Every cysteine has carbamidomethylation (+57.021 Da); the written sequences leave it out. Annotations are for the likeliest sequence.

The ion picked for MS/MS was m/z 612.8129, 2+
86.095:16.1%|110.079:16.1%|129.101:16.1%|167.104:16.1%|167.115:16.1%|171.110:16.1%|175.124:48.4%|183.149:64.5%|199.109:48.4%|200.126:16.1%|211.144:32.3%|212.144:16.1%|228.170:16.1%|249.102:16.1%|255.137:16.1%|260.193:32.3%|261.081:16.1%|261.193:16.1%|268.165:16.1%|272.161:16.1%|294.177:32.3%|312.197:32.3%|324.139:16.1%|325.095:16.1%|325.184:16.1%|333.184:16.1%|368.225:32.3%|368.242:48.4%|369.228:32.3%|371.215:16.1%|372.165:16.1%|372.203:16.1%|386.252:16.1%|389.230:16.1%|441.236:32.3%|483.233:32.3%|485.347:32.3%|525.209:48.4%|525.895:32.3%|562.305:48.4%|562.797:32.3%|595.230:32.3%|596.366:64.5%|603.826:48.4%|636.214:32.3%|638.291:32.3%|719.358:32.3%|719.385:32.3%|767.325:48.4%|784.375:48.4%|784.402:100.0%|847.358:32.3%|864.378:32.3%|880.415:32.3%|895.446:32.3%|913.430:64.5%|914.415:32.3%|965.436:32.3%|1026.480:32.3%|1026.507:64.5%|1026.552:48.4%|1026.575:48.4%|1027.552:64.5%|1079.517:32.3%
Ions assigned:
y2 +IK: 260.193
y3 +E: 389.230
y7: 784.402
y8 +E: 913.430
y9 +L: 1026.507
y10 2+ +P: 562.305
b2 +TP: 199.109
b3 +L: 312.197
b4 +E: 441.236
b9: 965.436
b9 2+: 483.233
y1-H2O: 129.101
y3-H2O: 371.215
y3-NH3: 372.203
y8-H2O: 895.446
b3-H2O: 294.177
a2: 171.110
precursor-H2O 2+: 603.826
imm L/I: 86.095
y10 2+ isotope: 562.797
Putative IDs:
  TPLESNGHEIK - firm, 99%
Monoisotopic mass: 1223.6146 Da; Precursor mass error: -2.7 ppm; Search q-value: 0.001; Order not fixed by the main ion series: S5-H8, I10-K11

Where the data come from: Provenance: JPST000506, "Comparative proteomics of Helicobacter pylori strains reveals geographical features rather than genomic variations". Recorded for this sample: organism: Helicobacter pylori. The sample was digested using trypsin.